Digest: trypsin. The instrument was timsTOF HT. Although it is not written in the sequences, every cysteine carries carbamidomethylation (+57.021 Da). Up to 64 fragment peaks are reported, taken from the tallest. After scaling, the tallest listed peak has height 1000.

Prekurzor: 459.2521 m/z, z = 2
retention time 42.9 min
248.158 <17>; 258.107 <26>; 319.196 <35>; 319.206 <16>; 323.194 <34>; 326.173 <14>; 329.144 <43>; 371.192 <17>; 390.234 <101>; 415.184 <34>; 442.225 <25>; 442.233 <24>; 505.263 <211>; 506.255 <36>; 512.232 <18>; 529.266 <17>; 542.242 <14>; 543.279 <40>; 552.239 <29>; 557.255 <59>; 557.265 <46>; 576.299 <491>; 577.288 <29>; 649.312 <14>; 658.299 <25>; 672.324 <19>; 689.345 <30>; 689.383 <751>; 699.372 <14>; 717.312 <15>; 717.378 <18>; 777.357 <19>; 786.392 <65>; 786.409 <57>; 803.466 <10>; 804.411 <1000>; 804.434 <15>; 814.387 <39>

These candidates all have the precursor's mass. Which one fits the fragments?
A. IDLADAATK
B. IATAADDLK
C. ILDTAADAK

Answer: A

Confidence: 99%
Annotation: 248.158 y2 | 319.196 y3 | 390.234 y4 | 505.263 y5 | 576.299 y6 | 689.383 y7 | 804.411 y8 | 786.392 y8-H2O | 258.107 ADA internal | 329.144 ADAA internal | 371.192 LADA internal | 415.184 DLAD internal